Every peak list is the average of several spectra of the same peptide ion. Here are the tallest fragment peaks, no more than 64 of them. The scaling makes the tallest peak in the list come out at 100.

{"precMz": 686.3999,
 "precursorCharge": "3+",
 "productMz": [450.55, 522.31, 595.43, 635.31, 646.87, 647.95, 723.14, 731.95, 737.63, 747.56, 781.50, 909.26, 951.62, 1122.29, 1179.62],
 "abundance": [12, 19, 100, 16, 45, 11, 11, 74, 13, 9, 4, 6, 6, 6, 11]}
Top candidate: [iTRAQ8plex]-TVFQVDQGLGIGSK[iTRAQ8plex]
Match probability: 60%
Ion assignments:
y3: 595.43
b3-NH3: 635.31
b9++: 646.87
b11-H2O++: 723.14
b11++: 731.95
y5-H2O: 747.56
b8: 1179.62

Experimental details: This sample is of Arabidopsis thaliana origin. Fragmentation method: CID. Fragment tolerance: 0.5 m/z.